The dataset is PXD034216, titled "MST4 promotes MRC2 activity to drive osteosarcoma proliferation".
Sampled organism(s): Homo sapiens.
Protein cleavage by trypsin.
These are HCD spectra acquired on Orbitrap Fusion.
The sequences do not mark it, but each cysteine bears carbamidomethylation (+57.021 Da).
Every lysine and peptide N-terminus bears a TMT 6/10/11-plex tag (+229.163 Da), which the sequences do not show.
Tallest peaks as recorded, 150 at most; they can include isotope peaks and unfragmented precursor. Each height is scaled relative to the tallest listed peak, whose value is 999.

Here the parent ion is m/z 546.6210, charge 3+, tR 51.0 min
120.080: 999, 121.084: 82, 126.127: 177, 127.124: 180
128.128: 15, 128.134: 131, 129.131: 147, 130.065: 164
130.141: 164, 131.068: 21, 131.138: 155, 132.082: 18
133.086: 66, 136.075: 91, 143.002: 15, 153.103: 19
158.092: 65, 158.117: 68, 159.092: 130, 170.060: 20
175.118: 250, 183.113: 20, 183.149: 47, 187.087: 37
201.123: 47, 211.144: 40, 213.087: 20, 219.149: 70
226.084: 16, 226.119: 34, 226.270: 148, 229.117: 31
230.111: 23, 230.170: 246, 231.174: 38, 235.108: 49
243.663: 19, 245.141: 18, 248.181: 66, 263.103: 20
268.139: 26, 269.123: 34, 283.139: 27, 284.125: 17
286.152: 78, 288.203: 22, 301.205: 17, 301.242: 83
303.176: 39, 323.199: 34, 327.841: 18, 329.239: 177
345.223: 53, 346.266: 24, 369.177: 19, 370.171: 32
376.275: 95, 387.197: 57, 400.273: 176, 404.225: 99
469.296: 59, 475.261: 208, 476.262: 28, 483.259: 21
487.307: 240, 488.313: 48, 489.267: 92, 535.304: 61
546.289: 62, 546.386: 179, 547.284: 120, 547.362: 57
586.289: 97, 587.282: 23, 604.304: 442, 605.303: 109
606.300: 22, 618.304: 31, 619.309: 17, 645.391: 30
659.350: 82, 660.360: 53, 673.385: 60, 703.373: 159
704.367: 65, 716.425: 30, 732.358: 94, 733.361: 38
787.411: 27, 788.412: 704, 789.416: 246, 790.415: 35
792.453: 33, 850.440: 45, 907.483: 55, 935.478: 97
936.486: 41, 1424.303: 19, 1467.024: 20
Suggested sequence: VASWDFVEATQR
Estimated confidence: high
Competing matches: none close
PTMs: only the fixed ones | Formula: C71[13C]4H113N18[15N]O22 | Theoretical neutral mass: 1636.8412 Da | Precursor mass error: -0.0 ppm | Cleavages seen: 11 of 11 | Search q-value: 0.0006 | Source protein: Mediator of RNA polymerase II transcription subunit 13 (MED13, Q9UHV7) | Taxon: Homo sapiens | Measured neutral mass: 1636.841 Da
Peaks accounted for:
* 120.080 = Imm-F
* 121.084 = Imm-F M+1
* 126.127 = reporter ion
* 127.124 = reporter ion
* 128.128 = reporter ion
* 128.134 = reporter ion
* 129.131 = reporter ion
* 130.141 = reporter ion
* 131.138 = reporter ion
* 158.092 = y1-17
* 159.092 = Imm-W
* 175.118 = y1
* 201.123 = internal VE-28
* 229.117 = internal VE
* 230.111 = internal TQ
* 230.170 = whole tag
* 231.174 = whole tag M+1
* 235.108 = internal DF-28
* 263.103 = internal DF
* 286.152 = y2-17
* 301.242 = a1
* 303.176 = y2
* 329.239 = b1
* 387.197 = y3-17
* 400.273 = b2
* 404.225 = y3
* 469.296 = b3-18
* 475.261 = y4
* 476.262 = y4 M+1
* 487.307 = b3
* 488.313 = b3 M+1
* 586.289 = y5-18
* 587.282 = y5-17
* 604.304 = y5
* 605.303 = y5 M+1
* 645.391 = a4
* 673.385 = b4
* 703.373 = y6
* 788.412 = b5
* 789.416 = b5 M+1
* 790.415 = b5 M+2
* 850.440 = y7
* 907.483 = a6
* 935.478 = b6
* 936.486 = b6 M+1